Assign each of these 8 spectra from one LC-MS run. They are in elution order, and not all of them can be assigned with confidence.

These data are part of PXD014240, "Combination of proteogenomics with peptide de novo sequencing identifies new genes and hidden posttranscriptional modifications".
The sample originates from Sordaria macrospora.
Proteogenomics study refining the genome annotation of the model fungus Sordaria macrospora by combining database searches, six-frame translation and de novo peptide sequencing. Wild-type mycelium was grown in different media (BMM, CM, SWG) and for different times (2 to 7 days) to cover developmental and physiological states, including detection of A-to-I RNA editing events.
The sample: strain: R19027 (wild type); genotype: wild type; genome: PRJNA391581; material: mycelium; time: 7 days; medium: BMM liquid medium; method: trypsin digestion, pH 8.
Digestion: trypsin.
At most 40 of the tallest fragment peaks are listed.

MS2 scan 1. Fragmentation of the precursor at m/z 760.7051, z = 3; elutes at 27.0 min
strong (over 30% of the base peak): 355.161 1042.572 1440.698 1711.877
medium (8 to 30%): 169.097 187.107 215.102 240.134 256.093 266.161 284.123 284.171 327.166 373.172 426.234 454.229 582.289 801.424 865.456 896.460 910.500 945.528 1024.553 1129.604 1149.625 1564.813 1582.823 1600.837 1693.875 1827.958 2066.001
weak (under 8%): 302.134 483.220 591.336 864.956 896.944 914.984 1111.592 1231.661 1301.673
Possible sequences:
* VDS(+79.97)AVQGLEATSPPKEGHIHK (0.90)
Species: Sordaria macrospora; Precursor neutral mass: 2279.093 Da
Identified fragments: 284.17 = y2, 591.34 = y5, 945.53 = y8, 1042.57 = y9, 1129.60 = y10, 1301.67 = y12, 1600.84 = y15, 864.96 = y16^2, 1827.96 = y17, 2066.00 = y19, 215.10 = b2, 266.16 = y2-H2O, 1024.55 = y9-H2O, 1111.59 = y10-H2O, 1582.82 = y15-H2O, 1711.88 = y16-NH3, 284.12 = b3-H3PO4, 355.16 = b4-H3PO4, 454.23 = b5-H3PO4, 582.29 = b6-H3PO4, 187.11 = a2, 302.13 = int(EAT)

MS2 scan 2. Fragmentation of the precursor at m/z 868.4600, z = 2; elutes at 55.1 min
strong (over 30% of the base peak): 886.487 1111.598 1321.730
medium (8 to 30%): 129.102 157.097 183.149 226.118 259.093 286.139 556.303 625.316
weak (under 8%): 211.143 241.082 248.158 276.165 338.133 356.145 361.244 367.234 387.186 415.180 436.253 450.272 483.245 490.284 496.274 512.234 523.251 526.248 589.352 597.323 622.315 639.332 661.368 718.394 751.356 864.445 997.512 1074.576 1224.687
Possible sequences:
* GVEEPLPQPAEVEITK (0.99)
Species: Sordaria macrospora; Precursor neutral mass: 1734.905 Da
Identified fragments: 248.16 = y2, 361.24 = y3, 490.28 = y4, 589.35 = y5, 718.39 = y6, 886.49 = y8, 1111.60 = y10, 556.30 = y10^2, 1224.69 = y11, 1321.73 = y12, 661.37 = y12^2, 157.10 = b2, 286.14 = b3, 415.18 = b4, 512.23 = b5, 625.32 = b6, 997.51 = y9-NH3, 129.10 = a2, 387.19 = a4, 597.32 = a6, 183.15 = int(PL-CO), 211.14 = int(PL), 226.12 = int(PQ), 241.08 = int(EE-H2O), 259.09 = int(EE), 338.13 = int(EEP-H2O), 356.15 = int(EEP), 436.25 = int(PLPQ), 523.25 = int(PQPAE), 526.25 = int(PAEVE), 622.32 = int(PQPAEV), 639.33 = int(PAEVEI)

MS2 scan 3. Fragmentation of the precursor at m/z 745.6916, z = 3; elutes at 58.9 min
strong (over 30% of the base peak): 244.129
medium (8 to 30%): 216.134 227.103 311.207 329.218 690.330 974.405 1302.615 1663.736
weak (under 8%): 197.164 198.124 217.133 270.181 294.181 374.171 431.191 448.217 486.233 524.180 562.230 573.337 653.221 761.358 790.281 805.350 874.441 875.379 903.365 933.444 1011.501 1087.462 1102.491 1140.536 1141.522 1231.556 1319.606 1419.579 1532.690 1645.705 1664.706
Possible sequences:
* SKLPFC(+47.98)QEHLAKPFEGMPQ (0.35)
Precursor neutral mass: 2234.053 Da
Identified fragments: 244.13 = y2, 805.35 = y7, 933.44 = y8, 216.13 = b2, 329.22 = b3, 573.34 = b5, 1231.56 = b10, 1302.62 = b11, 227.10 = y2-NH3, 1645.71 = y14-NH3, 198.12 = b2-H2O, 311.21 = b3-H2O, 374.17 = int(PFE), 431.19 = int(PFEG), 524.18 = int(PFC(+47.98)Q), 562.23 = int(PFEGM), 653.22 = int(PFC(+47.98)QE), 790.28 = int(PFC(+47.98)QEH)

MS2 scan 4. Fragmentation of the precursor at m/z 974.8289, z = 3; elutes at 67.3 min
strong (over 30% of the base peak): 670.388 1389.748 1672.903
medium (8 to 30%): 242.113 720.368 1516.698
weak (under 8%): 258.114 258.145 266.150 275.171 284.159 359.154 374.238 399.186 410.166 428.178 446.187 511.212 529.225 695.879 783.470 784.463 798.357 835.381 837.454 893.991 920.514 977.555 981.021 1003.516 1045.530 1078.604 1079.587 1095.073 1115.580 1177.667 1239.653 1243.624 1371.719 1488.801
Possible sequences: not identified
Precursor neutral mass: 2921.465 Da

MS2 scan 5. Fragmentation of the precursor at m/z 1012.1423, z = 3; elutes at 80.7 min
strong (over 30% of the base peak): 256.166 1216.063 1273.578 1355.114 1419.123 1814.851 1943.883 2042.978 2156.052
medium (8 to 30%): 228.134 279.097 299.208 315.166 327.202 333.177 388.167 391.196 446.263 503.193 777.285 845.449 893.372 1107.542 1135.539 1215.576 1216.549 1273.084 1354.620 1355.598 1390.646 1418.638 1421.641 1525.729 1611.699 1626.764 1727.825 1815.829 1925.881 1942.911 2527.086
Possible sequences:
* VVGAYDC(+57.02)NLVESTTSW(+31.99)LFDRNEIEGK (0.85)
Species: Sordaria macrospora; Precursor neutral mass: 3033.405 Da
Identified fragments: 333.18 = y3, 446.26 = y4, 845.45 = y7, 1107.54 = y9, 1525.73 = y12, 1626.76 = y13, 1727.83 = y14, 1814.85 = y15, 1943.88 = y16, 2042.98 = y17, 2156.05 = y18, 1135.54 = y19^2, 1215.58 = y20^2, 1273.08 = y21^2, 1354.62 = y22^2, 1418.64 = y24^2, 256.17 = b3, 327.20 = b4, 315.17 = y3-H2O, 1925.88 = y16-H2O, 1390.65 = b13-H2O, 299.21 = a4, 228.13 = int(NL), 279.10 = int(YD), 388.17 = int(C(+57.02)NL), 391.20 = int(VGAY), 503.19 = int(DC(+57.02)NL)

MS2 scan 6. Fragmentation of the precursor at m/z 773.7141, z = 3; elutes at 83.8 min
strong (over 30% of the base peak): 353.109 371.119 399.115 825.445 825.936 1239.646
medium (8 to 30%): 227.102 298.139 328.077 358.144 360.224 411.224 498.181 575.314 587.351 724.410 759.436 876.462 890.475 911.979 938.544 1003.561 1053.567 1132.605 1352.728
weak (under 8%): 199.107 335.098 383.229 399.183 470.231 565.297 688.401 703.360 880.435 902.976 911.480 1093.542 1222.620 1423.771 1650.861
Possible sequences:
* D(-18.01)DDAVATPEAIWDLTHNINVK (0.30)
* DD(-18.01)DAVATPEAIWDLTHNINVK (0.30)
* DDD(-18.01)AVATPEAIWDLTHNINVK (0.30)
Species: Sordaria macrospora; Precursor neutral mass: 2318.120 Da
Identified fragments, assuming the first: 360.22 = y3, 587.35 = y5, 724.41 = y6, 938.54 = y8, 1053.57 = y9, 1239.65 = y10, 1352.73 = y11, 1423.77 = y12, 911.48 = y16^2, 328.08 = b3, 399.12 = b4, 498.18 = b5, 1222.62 = y10-NH3, 371.12 = a4, 199.11 = int(TP), 227.10 = int(PE), 298.14 = int(PEA), 411.22 = int(PEAI)

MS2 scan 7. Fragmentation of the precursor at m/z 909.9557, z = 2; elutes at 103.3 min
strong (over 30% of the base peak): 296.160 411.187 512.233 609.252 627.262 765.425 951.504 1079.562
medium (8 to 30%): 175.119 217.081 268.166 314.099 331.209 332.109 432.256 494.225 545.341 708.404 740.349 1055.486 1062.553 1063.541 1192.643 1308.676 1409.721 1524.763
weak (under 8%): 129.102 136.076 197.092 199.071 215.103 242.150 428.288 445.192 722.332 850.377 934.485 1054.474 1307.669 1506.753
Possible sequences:
* VN(-17.03)VDTDLQWGYLTGVR (0.75)
Precursor neutral mass: 1817.897 Da
Identified fragments: 175.12 = y1, 331.21 = y3, 432.26 = y4, 545.34 = y5, 708.40 = y6, 765.43 = y7, 951.50 = y8, 1079.56 = y9, 1192.64 = y10, 1307.67 = y11, 197.09 = b2, 296.16 = b3, 411.19 = b4, 512.23 = b5, 627.26 = b6, 740.35 = b7, 1054.47 = b9, 934.49 = y8-NH3, 494.23 = b5-H2O, 609.25 = b6-H2O, 722.33 = b7-H2O, 268.17 = a3, 199.07 = int(DT-H2O), 215.10 = int(VD), 217.08 = int(DT), 242.15 = int(LQ), 314.10 = int(DTD-H2O), 332.11 = int(DTD), 445.19 = int(DTDL), 136.08 = immonium Y

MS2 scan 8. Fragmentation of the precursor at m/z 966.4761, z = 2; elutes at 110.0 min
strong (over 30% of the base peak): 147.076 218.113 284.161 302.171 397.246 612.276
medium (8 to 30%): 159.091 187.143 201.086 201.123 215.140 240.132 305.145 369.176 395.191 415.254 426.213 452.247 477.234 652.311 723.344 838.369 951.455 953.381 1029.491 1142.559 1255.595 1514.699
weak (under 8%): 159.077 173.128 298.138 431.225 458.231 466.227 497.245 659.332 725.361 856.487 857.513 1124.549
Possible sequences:
* SLTLFDPEPAAWADLSAQ (0.99)
Precursor neutral mass: 1930.938 Da
Identified fragments: 147.08 = y1, 218.11 = y2, 305.15 = y3, 1029.49 = y10, 1255.60 = y12, 201.12 = b2, 302.17 = b3, 415.25 = b4, 1142.56 = b11, 1514.70 = b14, 201.09 = y2-NH3, 284.16 = b3-H2O, 397.25 = b4-H2O, 659.33 = b6-H2O, 1124.55 = b11-H2O, 173.13 = a2, 159.08 = int(SA), 187.14 = int(LT-CO), 215.14 = int(LT), 240.13 = int(PAA), 298.14 = int(EPA), 369.18 = int(EPAA), 395.19 = int(PEPA), 426.21 = int(PAAW), 466.23 = int(PEPAA), 477.23 = int(TLFD), 612.28 = int(PAAWAD), 652.31 = int(PEPAAW), 159.09 = immonium W